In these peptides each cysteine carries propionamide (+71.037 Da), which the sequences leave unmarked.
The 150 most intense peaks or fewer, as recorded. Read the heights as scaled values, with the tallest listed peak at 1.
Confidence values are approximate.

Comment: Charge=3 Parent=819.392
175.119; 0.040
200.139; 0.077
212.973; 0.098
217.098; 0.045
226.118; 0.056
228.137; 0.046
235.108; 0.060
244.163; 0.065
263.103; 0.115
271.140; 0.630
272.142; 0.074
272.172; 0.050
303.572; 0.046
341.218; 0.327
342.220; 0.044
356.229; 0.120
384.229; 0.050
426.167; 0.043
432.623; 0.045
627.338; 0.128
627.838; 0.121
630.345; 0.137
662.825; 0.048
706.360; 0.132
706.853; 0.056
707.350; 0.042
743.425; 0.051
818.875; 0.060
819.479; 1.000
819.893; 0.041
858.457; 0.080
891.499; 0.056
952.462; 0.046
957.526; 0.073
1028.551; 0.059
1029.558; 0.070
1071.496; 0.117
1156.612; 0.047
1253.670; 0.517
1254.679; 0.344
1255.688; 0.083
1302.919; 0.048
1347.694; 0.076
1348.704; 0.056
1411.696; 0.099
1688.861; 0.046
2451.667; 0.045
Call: FDYSQQYIPHGYM[+15.9949]ELNIPPK
Confidence: high
Modified residues: oxidation on M13; Chemical formula: C114H162N26O33S; Calculated mass: 2455.1518 Da; Matched intensity: 17%; Bond coverage: 6 of 19; Species: Bos taurus; Observed mass: 2455.154 Da
What each peak is: 244.163 -> y2; 341.218 -> y3; 957.526 -> y8; 1411.696 -> y12; 706.360 -> y12^2; 263.103 -> b2; 426.167 -> b3; 235.108 -> a2; 342.220 -> y3 isotope
Likely co-fragmented peptide: GVNLPGAAVDLPAVSEK/2 at m/z 818.95, with 271.140 -> b3; 630.345 -> y6; 743.425 -> y7; 858.457 -> y8; 1253.670 -> y13

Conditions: The sample was obtained from Bos taurus. Conditions of this sample: strain: German Holstein; material: kidney cortex and medulla; medium: total mixed ration, 15% crude protein. Protease used: trypsin. The mass spectrometer was Q Exactive HF.